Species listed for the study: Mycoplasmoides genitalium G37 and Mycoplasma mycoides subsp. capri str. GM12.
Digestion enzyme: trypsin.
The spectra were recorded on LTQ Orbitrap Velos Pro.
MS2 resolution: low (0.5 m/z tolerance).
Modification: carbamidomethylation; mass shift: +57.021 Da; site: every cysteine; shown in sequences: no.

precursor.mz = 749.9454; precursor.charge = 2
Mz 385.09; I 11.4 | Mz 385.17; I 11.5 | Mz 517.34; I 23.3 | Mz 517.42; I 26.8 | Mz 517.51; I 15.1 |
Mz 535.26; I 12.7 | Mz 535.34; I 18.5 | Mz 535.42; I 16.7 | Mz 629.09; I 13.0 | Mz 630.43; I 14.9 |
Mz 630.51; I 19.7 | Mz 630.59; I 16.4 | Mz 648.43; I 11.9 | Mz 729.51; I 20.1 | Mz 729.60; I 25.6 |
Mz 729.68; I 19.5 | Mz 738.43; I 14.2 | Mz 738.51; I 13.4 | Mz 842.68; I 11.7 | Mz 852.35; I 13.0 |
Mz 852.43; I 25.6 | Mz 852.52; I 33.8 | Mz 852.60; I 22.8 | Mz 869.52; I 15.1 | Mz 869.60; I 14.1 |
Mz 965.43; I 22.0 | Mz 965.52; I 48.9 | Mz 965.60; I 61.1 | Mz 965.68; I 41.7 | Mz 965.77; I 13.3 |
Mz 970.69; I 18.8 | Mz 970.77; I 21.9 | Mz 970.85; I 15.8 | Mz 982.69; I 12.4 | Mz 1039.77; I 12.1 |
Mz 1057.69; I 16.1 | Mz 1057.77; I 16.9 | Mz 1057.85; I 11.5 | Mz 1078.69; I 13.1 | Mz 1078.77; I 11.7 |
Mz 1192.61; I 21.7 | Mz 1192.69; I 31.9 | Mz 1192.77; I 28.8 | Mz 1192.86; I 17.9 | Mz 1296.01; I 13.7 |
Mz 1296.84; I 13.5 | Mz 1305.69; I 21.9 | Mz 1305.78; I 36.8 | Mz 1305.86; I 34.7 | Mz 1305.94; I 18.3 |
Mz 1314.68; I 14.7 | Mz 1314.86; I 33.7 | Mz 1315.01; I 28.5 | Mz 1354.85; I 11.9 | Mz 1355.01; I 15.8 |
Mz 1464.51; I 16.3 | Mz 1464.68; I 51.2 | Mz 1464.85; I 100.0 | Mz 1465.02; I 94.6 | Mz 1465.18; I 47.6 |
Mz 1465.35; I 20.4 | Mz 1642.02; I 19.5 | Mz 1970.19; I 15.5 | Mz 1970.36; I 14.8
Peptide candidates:
  IAQESGALVIGIVTK	very likely
PTMs: none | Error: -0.3 ppm | Explained intensity: 19% | Cleavages seen: 7 of 14 | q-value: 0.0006 | From protein: Cell division protein FtsZ (ftsZ, A0AAE2EJT1) | Measured neutral mass: 1497.876 Da
Matched peaks:
517.42  y5
630.51  y6
729.60  y7
842.68  y8
970.77  y10
1057.77  y11
1314.86  y13
869.52  b9
982.69  b10
852.52  b9-NH3
965.60  b10-NH3
1039.77  b11 or y11-H2O